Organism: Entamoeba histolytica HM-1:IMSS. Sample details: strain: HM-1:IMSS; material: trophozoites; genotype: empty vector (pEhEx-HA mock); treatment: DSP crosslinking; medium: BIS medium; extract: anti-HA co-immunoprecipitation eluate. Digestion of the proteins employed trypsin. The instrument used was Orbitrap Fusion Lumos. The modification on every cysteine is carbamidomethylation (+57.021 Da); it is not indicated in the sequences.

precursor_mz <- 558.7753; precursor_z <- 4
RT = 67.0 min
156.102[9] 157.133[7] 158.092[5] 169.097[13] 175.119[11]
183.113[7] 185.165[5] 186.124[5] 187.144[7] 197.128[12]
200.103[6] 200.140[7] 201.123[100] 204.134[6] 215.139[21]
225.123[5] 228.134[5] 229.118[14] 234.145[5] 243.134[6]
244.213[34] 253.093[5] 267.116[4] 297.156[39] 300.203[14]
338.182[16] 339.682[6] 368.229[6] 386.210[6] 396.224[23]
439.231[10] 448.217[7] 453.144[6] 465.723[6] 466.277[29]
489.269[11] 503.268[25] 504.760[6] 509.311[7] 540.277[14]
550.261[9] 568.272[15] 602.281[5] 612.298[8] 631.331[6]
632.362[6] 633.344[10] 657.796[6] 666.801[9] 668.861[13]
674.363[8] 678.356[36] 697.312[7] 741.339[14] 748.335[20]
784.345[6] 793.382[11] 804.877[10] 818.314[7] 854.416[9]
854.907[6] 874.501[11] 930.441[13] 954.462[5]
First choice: DIPAQVIYECIHDPDYRK [near certain]
Modifications: only the fixed ones; Chemical formula: C99H150N26O31S; Matched intensity: 45%; Cleavages seen: 10 of 17; Neutral mass: 2231.072 Da
Peak labels: 466.277 y3; 678.356 y5; 339.682 y5²⁺; 793.382 y6; 930.441 y7; 465.723 y7²⁺; 602.281 y9²⁺; 666.801 y10²⁺; 748.335 y11²⁺; 804.877 y12²⁺; 854.416 y13²⁺; 229.118 b2; 657.796 y10-H2O²⁺; 201.123 a2; 297.156 int(PAQ); 396.224 int(PAQV); 453.144 int(YEC); 509.311 int(PAQVI)